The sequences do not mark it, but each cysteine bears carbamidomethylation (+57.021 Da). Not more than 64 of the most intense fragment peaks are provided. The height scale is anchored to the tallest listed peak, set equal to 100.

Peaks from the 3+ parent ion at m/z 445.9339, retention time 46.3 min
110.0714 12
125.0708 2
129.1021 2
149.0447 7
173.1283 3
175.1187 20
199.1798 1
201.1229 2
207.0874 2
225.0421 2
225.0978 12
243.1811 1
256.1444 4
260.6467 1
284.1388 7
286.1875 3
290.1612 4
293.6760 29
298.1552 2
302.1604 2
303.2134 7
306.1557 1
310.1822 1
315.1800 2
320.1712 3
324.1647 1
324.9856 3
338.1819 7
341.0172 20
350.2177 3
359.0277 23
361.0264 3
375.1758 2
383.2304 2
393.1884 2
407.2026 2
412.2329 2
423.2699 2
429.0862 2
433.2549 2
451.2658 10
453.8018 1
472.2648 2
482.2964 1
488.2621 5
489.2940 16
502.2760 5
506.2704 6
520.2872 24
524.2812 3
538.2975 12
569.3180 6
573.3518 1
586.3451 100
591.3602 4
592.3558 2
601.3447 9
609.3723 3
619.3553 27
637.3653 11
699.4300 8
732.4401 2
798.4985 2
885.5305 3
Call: HSIISVLPWKR (confidence 0.99)
Mods: none
Chemical formula: C63H102N18O14
Calculated mass: 1334.7823 Da
Bonds covered: 9 of 10
Species: Homo sapiens
Precursor neutral mass: 1334.780 Da
Stretches of unproven order: H1-S2
Peak identities:
110.0714 12 imm(H)
125.0708 2 ?
129.1021 2 ?
149.0447 7 ?
173.1283 3 int SI-CO
175.1187 20 y1
199.1798 1 ?
201.1229 2 int SI
207.0874 2 b2-H2O
225.0421 2 ?
225.0978 12 b2
243.1811 1 ?
256.1444 4 int PW-CO
260.6467 1 b5-H2O^2
284.1388 7 int PW
286.1875 3 y2-NH3
290.1612 4 ?
293.6760 29 y4^2
298.1552 2 ?
302.1604 2 ?
303.2134 7 y2
306.1557 1 ?
310.1822 1 ?
315.1800 2 int WK
320.1712 3 b3-H2O
324.1647 1 ?
324.9856 3 ?
338.1819 7 b3
341.0172 20 ?
350.2177 3 y5^2
359.0277 23 ?
361.0264 3 ?
375.1758 2 ?
383.2304 2 ?
393.1884 2 ?
407.2026 2 ?
412.2329 2 int PWK
423.2699 2 a4
429.0862 2 ?
433.2549 2 b4-H2O
451.2658 10 b4
453.8018 1 ?
472.2648 2 y3-NH3
482.2964 1 ?
488.2621 5 ?
489.2940 16 y3
502.2760 5 ?
506.2704 6 ?
520.2872 24 b5-H2O
524.2812 3 ?
538.2975 12 b5
569.3180 6 y4-NH3
573.3518 1 ?
586.3451 100 y4
591.3602 4 y10-NH3^2
592.3558 2 ?
601.3447 9 ?
609.3723 3 a6
619.3553 27 b6-H2O
637.3653 11 b6
699.4300 8 y5
732.4401 2 b7-H2O
798.4985 2 y6
885.5305 3 y7

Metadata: Sample from Homo sapiens. Protease: trypsin. The data were collected using HCD fragmentation.